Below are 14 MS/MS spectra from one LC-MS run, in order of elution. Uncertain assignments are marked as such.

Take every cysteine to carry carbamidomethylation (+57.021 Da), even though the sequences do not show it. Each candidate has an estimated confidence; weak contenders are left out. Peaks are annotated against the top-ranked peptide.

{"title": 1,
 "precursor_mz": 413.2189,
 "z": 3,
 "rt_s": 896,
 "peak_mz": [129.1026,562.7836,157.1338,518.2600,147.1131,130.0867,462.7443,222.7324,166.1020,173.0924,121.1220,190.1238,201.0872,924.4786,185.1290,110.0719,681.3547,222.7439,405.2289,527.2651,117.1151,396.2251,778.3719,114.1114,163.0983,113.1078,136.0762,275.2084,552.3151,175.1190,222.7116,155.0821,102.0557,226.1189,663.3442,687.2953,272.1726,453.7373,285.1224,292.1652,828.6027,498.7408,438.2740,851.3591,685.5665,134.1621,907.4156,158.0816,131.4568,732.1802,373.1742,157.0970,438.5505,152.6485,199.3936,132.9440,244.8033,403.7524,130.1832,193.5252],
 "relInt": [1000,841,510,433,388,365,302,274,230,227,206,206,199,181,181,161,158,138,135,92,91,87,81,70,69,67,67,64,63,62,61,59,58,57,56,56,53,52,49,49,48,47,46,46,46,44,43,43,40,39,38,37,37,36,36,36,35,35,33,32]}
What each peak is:
147.1131  y1
275.2084  y2
438.2740  y3
552.3151  y4
681.3547  y5
405.2289  y6++
924.4786  y7
462.7443  y7++
527.2651  y8++
562.7836  y9++
185.1290  b2
129.1026  y1-H2O
130.0867  y1-NH3
663.3442  y5-H2O
396.2251  y6-H2O++
453.7373  y7-H2O++
518.2600  y8-H2O++
157.1338  a2
173.0924  int AE-CO
201.0872  int AE
292.1652  int YK
373.1742  int EDK
102.0557  E immonium
136.0762  Y immonium
What it could be:
1. LAEDKENYKK (0.99)
Backbone bonds with an ion: 9 of 9

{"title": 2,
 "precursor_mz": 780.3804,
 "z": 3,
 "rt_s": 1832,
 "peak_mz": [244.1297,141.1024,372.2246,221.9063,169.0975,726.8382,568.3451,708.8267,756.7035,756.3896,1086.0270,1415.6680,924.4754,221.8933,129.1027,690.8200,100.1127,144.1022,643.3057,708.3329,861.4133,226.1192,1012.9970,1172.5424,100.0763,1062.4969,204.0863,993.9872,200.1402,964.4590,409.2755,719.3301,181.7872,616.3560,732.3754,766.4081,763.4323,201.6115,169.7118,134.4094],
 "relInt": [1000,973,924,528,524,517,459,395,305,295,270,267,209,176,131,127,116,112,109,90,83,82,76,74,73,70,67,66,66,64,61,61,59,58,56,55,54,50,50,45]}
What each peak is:
244.1297  y2
372.2246  y3
732.3754  y7
861.4133  y8
1062.4969  y10
1415.6680  y13
708.3329  y13++
993.9872  y18++
1086.0270  y20++
756.7035  y21+++
169.0975  b2
924.4754  b9
226.1192  y2-H2O
1172.5424  y11-H2O
141.1024  a2
200.1402  int AK
643.3057  int PSSQDK
What it could be:
1. APPSSQDKIPQQNSESAMAKPQ (0.90)
Backbone bonds with an ion: 9 of 21

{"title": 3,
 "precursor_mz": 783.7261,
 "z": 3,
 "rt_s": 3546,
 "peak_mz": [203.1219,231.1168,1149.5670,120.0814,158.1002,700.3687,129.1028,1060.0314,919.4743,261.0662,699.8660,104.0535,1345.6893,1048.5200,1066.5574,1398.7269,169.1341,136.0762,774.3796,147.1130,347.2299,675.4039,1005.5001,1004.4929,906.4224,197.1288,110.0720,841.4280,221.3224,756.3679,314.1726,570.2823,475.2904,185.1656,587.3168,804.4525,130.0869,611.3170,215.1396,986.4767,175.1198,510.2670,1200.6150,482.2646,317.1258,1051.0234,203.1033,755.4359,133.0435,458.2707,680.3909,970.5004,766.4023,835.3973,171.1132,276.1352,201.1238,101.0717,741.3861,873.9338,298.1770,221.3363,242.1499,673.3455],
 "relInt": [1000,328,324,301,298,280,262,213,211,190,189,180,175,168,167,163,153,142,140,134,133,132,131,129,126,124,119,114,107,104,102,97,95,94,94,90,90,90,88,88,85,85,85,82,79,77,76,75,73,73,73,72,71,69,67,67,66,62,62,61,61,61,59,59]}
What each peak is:
147.1130  y1
347.2299  y3
475.2904  y4
675.4039  y6
804.4525  y7
919.4743  y8
1048.5200  y9
1149.5670  y10
1345.6893  y12
673.3455  y12++
873.9338  y15++
1060.0314  y19++
231.1168  b2
841.4280  b8
1004.4929  b9
1200.6150  b11
129.1028  y1-H2O
130.0869  y1-NH3
1051.0234  y19-H2O++
986.4767  b9-H2O
203.1219  a2
169.1341  int PV-CO
197.1288  int PV
201.1238  int VT
215.1396  int TI
242.1499  int LQ
298.1770  int PVT
101.0717  Q immonium
104.0535  M immonium
110.0720  H immonium
136.0762  Y immonium
1005.5001  b9 isotope
What it could be:
1. MVTGTIHTYPVTEDESLQSLK (0.99)
Backbone bonds with an ion: 12 of 20

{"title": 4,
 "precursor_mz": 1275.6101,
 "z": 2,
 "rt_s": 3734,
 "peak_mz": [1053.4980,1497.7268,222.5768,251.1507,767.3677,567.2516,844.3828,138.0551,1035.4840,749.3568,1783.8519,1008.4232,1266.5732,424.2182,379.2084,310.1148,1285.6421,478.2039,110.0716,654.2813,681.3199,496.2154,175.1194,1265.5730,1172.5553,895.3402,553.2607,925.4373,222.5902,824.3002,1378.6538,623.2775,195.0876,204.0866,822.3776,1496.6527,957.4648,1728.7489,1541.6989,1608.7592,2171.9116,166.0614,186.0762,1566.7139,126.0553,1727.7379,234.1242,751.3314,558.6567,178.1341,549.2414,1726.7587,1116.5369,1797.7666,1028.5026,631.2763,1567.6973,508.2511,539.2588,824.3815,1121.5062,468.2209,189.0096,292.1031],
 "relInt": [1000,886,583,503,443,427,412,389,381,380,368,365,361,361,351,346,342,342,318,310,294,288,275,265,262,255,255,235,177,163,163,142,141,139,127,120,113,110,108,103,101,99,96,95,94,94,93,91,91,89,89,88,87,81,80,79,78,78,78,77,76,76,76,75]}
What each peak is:
424.2182  y3
553.2607  y4
681.3199  y5
844.3828  y6
957.4648  y7
1028.5026  y8
1172.5553  y10
1285.6421  y11
1497.7268  y13
749.3568  y13++
1783.8519  y16
195.0876  b2
310.1148  b3
496.2154  b5
567.2516  b6
654.2813  b7
767.3677  b8
824.3815  b9
925.4373  b10
1053.4980  b11
1265.5730  b13
1378.6538  b14
1608.7592  y14-NH3
292.1031  b3-H2O
478.2039  b5-H2O
549.2414  b6-H2O
1035.4840  b11-H2O
468.2209  a5
539.2588  a6
110.0716  H immonium
1266.5732  b13 isotope
What it could be:
1. HGDSVASLGTQPDLGSALYQENYK (0.99)
Backbone bonds with an ion: 17 of 23

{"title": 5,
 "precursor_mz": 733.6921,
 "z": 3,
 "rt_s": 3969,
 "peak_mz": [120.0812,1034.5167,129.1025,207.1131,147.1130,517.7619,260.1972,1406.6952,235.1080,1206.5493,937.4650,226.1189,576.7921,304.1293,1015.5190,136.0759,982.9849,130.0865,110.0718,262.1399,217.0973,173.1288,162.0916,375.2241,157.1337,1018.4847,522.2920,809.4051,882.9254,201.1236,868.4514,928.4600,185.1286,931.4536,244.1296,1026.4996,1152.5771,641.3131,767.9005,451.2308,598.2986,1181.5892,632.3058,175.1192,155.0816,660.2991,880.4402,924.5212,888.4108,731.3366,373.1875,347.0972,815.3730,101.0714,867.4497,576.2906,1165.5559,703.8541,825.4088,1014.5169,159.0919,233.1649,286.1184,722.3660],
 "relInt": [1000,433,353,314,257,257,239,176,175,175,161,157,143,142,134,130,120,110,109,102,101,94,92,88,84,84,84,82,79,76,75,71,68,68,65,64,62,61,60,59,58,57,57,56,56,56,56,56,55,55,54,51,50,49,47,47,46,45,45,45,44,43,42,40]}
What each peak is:
147.1130  y1
262.1399  y2
375.2241  y3
522.2920  y4
722.3660  y6
809.4051  y7
880.4402  y8
937.4650  y9
1034.5167  y10
517.7619  y10++
1181.5892  y11
1406.6952  y13
703.8541  y13++
767.9005  y14++
825.4088  y15++
882.9254  y16++
982.9849  y18++
1026.4996  y19++
235.1080  b2
1018.4847  b9
1165.5559  b10
129.1025  y1-H2O
130.0865  y1-NH3
244.1296  y2-H2O
217.0973  b2-H2O
304.1293  b3-H2O
207.1131  a2
155.0816  int PG
173.1288  int SL-CO
201.1236  int SL
226.1189  int PQ
373.1875  int PQF
101.0714  Q immonium
120.0812  F immonium
What it could be:
1. FSSLDDKPQFPGASAEFIDK (0.99)
Backbone bonds with an ion: 16 of 19
Probable second peptide in the scan: ALEHFTDLYDIK/2 at m/z 732.87, with b2 185.1286, y2 260.1972, b4 451.2308, b5 598.2986, y7 867.4497, y8 1014.5169

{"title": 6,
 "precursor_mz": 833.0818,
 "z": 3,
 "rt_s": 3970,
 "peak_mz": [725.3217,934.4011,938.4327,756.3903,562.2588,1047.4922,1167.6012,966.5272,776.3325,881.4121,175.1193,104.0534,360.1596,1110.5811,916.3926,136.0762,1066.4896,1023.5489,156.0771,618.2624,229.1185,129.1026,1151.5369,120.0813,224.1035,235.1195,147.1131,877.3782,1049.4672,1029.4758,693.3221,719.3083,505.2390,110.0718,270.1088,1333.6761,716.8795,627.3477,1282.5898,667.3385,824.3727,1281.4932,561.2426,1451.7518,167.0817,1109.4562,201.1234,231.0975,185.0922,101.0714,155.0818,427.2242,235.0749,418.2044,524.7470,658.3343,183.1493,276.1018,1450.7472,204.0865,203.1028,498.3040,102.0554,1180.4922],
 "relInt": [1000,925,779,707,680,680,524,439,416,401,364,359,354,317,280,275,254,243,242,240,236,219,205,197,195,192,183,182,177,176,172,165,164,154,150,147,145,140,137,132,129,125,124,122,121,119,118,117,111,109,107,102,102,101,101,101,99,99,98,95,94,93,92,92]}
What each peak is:
156.0771  y1
561.2426  y6
618.2624  y7
719.3083  y8
776.3325  y9
877.3782  y10
934.4011  y11
1047.4922  y12
498.3040  b4
627.3477  b5
756.3903  b6
427.2242  b7++
966.5272  b8
1023.5489  b9
1110.5811  b10
1167.6012  b11
1450.7472  b14
916.3926  y11-H2O
1029.4758  y12-H2O
1333.6761  b13-H2O
667.3385  b13-H2O++
716.8795  b14-H2O++
155.0818  int GP
167.0817  int PS-H2O
185.0922  int PS
201.1234  int EV-CO
229.1185  int EV
102.0554  E immonium
110.0718  H immonium
120.0813  F immonium
1451.7518  b14 isotope
What it could be:
1. RLEVEEPLGSGPSVLGTGTGGSGGFH (0.99)
Backbone bonds with an ion: 16 of 25

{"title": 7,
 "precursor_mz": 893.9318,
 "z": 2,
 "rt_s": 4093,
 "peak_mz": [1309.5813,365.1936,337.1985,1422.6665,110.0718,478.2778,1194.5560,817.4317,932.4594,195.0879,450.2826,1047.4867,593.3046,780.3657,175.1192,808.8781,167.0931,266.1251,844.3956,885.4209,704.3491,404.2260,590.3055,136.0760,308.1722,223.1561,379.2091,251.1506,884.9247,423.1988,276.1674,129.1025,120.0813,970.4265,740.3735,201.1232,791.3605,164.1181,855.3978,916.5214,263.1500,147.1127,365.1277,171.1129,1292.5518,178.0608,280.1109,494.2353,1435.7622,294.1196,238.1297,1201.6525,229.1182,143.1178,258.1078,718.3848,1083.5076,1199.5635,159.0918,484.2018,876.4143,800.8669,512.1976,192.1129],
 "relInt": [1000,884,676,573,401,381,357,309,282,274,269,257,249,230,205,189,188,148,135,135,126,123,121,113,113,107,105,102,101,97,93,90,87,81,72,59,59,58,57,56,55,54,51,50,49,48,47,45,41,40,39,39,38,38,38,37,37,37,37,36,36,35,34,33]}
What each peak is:
175.1192  y1
276.1674  y2
404.2260  y3
590.3055  y4
704.3491  y5
817.4317  y6
932.4594  y7
1047.4867  y8
1194.5560  y9
1309.5813  y10
1422.6665  y11
780.3657  y12++
808.8781  y13++
844.3956  y14++
171.1129  b2
365.1936  b4
478.2778  b5
593.3046  b6
740.3735  b7
855.3978  b8
970.4265  b9
1083.5076  b10
1292.5518  y10-NH3
143.1178  a2
337.1985  a4
450.2826  a5
884.9247  prec-H2O++
885.4209  prec-NH3++
167.0931  int GH-CO
195.0879  int GH
201.1232  int ID-CO
223.1561  int HI-CO
229.1182  int ID
251.1506  int HI
266.1251  int AGH
308.1722  int GHI
379.2091  int AGHI
423.1988  int GHID
110.0718  H immonium
120.0813  F immonium
159.0918  W immonium
What it could be:
1. VAGHIDFDDLNWQTR (0.99)
Backbone bonds with an ion: 14 of 14

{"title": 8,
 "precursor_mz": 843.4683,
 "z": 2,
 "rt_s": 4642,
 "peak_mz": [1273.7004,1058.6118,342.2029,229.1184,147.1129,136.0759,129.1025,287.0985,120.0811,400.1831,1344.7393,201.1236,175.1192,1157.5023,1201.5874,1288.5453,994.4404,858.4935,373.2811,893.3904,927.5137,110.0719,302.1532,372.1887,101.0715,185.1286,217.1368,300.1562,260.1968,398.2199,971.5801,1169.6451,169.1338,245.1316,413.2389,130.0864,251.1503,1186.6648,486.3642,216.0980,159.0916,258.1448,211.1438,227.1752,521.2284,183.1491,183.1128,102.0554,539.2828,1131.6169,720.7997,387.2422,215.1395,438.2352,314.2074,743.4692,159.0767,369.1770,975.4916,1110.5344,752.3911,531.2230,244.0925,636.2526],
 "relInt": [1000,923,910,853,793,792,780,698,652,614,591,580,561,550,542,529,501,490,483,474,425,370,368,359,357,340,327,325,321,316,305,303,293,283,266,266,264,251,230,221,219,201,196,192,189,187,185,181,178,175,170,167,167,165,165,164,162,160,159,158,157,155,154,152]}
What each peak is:
147.1129  y1
260.1968  y2
373.2811  y3
486.3642  y4
743.4692  y6
858.4935  y7
971.5801  y8
1058.6118  y9
1186.6648  y10
1273.7004  y11
1344.7393  y12
229.1184  b2
342.2029  b3
413.2389  b4
129.1025  y1-H2O
130.0864  y1-NH3
1169.6451  y10-NH3
201.1236  a2
314.2074  a3
300.1562  int DIA
101.0715  Q immonium
102.0554  E immonium
What it could be:
1. LDIASQSLDQEILLK (0.99)
Backbone bonds with an ion: 12 of 14

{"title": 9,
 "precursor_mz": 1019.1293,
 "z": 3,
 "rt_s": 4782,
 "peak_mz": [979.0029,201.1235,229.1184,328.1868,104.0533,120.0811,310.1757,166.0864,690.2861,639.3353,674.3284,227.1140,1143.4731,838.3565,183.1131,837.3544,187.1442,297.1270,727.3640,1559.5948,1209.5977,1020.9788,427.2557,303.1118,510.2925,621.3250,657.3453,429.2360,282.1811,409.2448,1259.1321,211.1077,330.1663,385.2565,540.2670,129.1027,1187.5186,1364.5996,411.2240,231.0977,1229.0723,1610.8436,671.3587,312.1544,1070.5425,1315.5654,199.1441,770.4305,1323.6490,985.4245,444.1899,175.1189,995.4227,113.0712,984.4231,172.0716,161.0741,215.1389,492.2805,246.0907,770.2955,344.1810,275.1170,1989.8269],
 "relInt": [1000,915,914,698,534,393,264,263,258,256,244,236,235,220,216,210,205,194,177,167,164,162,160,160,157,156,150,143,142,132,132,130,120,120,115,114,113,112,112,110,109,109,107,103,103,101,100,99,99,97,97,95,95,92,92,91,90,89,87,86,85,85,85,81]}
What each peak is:
166.0864  y1
297.1270  y2
770.2955  y9
1559.5948  y18
1143.4731  y24++
1364.5996  y28++
229.1184  b2
328.1868  b3
427.2557  b4
657.3453  b6
770.4305  b7
1229.0723  b25++
211.1077  b2-H2O
310.1757  b3-H2O
409.2448  b4-H2O
510.2925  b5-H2O
639.3353  b6-H2O
201.1235  a2
172.0716  int GGG
199.1441  int VV
231.0977  int TE
246.0907  int GMG
303.1118  int GGMG
312.1544  int VTE-H2O
330.1663  int VTE
344.1810  int TEI
429.2360  int VVTE
727.3640  int PKEEKD
104.0533  M immonium
120.0811  F immonium
What it could be:
1. EVVVTEIPKEEKDPGMGAMGGMGGGMGGGMF (0.90)
Backbone bonds with an ion: 10 of 30

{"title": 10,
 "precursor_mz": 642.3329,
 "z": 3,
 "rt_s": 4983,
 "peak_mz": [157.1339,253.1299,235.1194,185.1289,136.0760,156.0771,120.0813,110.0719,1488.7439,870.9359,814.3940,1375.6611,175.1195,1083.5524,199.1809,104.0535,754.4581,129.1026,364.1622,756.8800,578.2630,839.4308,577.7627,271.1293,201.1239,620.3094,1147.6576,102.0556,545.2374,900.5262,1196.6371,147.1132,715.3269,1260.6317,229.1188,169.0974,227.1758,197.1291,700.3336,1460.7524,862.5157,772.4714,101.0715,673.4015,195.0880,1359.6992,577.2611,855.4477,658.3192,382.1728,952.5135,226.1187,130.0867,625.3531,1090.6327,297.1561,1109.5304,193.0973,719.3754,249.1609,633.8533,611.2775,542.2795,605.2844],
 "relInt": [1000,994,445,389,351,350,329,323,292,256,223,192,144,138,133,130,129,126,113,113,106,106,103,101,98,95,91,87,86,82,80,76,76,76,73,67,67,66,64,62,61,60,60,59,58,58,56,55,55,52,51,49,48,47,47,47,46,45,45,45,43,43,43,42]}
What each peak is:
156.0771  y1
253.1299  y2
382.1728  y3
545.2374  y4
658.3192  y5
700.3336  y11++
756.8800  y12++
814.3940  y13++
870.9359  y14++
185.1289  b2
235.1194  y2-H2O
364.1622  y3-H2O
157.1339  a2
199.1809  int IL-CO
201.1239  int LD-CO
227.1758  int IL
229.1188  int LD
102.0556  E immonium
104.0535  M immonium
110.0719  H immonium
136.0760  Y immonium
What it could be:
1. AILDIERPDLMIYEPH (0.99)
Backbone bonds with an ion: 9 of 15

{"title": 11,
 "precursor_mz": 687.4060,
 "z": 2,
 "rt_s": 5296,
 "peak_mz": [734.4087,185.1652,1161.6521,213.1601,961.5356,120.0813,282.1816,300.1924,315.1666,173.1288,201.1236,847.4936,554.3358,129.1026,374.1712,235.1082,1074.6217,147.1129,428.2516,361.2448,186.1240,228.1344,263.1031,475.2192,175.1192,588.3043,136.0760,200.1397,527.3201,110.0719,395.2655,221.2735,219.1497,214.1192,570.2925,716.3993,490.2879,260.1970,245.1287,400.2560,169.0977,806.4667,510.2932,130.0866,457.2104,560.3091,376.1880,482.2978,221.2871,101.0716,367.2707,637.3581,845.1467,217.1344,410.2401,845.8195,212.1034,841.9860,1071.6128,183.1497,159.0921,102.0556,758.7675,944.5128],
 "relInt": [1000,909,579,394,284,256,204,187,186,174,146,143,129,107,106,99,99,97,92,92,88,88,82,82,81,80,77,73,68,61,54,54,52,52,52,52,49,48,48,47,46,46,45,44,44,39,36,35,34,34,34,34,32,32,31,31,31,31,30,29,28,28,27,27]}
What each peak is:
147.1129  y1
260.1970  y2
361.2448  y3
490.2879  y4
637.3581  y5
734.4087  y6
847.4936  y7
961.5356  y8
1074.6217  y9
1161.6521  y10
213.1601  b2
300.1924  b3
527.3201  b5
129.1026  y1-H2O
130.0866  y1-NH3
716.3993  y6-H2O
944.5128  y8-NH3
282.1816  b3-H2O
395.2655  b4-H2O
510.2932  b5-NH3
185.1652  a2
173.1288  int IS-CO
200.1397  int LN-CO
201.1236  int IS
217.1344  int PF-CO
228.1344  int LN
245.1287  int PF
315.1666  int SLN
374.1712  int PFE
428.2516  int ISLN
475.2192  int PFET
588.3043  int PFETL
102.0556  E immonium
120.0813  F immonium
What it could be:
1. VISLNIPFETLK (0.99)
Backbone bonds with an ion: 10 of 11

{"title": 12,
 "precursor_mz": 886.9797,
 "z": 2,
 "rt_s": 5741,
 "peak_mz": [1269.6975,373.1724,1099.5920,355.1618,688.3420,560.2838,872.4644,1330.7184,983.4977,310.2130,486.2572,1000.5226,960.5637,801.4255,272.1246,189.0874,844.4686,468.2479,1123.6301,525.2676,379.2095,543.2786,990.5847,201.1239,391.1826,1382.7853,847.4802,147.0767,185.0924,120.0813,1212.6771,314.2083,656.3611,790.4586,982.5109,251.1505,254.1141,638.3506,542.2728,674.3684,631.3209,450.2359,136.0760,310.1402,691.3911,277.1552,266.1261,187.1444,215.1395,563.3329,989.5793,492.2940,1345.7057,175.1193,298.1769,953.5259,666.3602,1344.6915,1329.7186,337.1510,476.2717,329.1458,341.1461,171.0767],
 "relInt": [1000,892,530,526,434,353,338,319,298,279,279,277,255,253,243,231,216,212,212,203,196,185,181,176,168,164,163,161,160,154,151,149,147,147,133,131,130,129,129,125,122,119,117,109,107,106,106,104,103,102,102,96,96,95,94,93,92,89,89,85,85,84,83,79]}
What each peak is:
147.0767  y1
310.1402  y2
560.2838  y4
631.3209  y5
688.3420  y6
801.4255  y7
872.4644  y8
1000.5226  y9
1099.5920  y10
1212.6771  y11
1269.6975  y12
1382.7853  y13
189.0874  b2
391.1826  b4
674.3684  b7
542.2728  y4-H2O
983.4977  y9-NH3
171.0767  b2-H2O
272.1246  b3-H2O
373.1724  b4-H2O
486.2572  b5-H2O
543.2786  b6-H2O
656.3611  b7-H2O
187.1444  int TI-CO
215.1395  int TI
251.1505  int HL
266.1261  int GAH
277.1552  int LY
379.2095  int LGAH
136.0760  Y immonium
What it could be:
1. STTTIGLVQALGAHLYQ (0.99)
Backbone bonds with an ion: 13 of 16

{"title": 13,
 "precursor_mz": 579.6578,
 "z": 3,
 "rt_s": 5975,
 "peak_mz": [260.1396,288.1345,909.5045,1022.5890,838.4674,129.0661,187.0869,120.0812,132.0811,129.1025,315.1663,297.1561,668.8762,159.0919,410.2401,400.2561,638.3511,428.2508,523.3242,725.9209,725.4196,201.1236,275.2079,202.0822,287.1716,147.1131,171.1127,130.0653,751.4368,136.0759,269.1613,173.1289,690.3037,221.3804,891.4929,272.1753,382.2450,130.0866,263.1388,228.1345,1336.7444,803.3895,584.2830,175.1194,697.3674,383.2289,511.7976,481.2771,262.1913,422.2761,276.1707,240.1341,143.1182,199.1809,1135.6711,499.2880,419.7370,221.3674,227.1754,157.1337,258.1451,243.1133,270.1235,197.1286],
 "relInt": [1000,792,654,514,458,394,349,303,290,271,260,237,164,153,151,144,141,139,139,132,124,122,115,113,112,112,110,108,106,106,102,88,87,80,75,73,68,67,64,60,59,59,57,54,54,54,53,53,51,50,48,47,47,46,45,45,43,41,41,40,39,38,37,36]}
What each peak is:
147.1131  y1
275.2079  y2
422.2761  y3
523.3242  y4
638.3511  y5
751.4368  y6
838.4674  y7
419.7370  y7++
909.5045  y8
1022.5890  y9
511.7976  y9++
1135.6711  y10
1336.7444  y13
668.8762  y13++
725.4196  y14++
288.1345  b2
129.1025  y1-H2O
130.0866  y1-NH3
891.4929  y8-H2O
270.1235  b2-H2O
584.2830  b6-H2O
697.3674  b7-H2O
260.1396  a2
143.1182  int IG-CO
171.1127  int IG
173.1289  int SI-CO
199.1809  int IL-CO
201.1236  int SI
202.0822  int GGS
227.1754  int IL
228.1345  int IGG
240.1341  int GSI-H2O
258.1451  int GSI
276.1707  int FK
315.1663  int IGGS
120.0812  F immonium
159.0919  W immonium
725.9209  y14++ isotope
What it could be:
1. TWIGGSILASLDTFKK (0.99)
Backbone bonds with an ion: 12 of 15

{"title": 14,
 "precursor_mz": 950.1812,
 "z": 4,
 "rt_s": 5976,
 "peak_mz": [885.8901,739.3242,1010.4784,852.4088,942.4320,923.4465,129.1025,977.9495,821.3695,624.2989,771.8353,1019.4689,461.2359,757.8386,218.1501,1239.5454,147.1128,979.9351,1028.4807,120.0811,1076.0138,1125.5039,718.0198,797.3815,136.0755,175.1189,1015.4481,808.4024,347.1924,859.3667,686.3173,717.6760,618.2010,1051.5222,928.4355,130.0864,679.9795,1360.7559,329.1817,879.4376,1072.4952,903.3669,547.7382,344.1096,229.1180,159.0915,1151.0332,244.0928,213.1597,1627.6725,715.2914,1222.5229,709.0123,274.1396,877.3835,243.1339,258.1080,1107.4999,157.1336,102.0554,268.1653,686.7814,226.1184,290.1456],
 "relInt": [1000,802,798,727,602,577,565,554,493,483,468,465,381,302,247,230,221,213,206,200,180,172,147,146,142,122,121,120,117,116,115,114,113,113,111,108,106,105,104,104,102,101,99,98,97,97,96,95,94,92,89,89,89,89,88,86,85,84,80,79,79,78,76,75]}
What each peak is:
147.1128  y1
218.1501  y2
347.1924  y3
461.2359  y4
624.2989  y5
739.3242  y6
852.4088  y7
923.4465  y8
1010.4784  y9
1125.5039  y10
1239.5454  y11
1028.4807  y27+++
129.1025  y1-H2O
130.0864  y1-NH3
329.1817  y3-H2O
1107.4999  y10-H2O
1222.5229  y11-NH3
226.1184  b2-H2O
213.1597  int LV
229.1180  int VE
243.1339  int EL
244.0928  int NE
102.0554  E immonium
136.0755  Y immonium
What it could be:
1. DKPVN(deam)CHQYDGLVELATICALCNDSALDYNEAK (0.45)
2. DKPVNCHQ(deam)YDGLVELATICALCNDSALDYNEAK (0.25)
3. DKPVNCHQYDGLVELATICALCN(deam)DSALDYNEAK (0.15)
Too few site-determining ions to place the modification firmly.

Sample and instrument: Derived from Homo sapiens. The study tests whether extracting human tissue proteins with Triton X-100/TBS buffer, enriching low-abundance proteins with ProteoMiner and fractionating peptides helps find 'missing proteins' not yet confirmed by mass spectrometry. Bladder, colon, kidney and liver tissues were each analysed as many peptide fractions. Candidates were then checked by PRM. Conditions of this sample: material: kidney tissue; method: LC-MS/MS, Q Exactive HF. Ion dissociation was performed by HCD.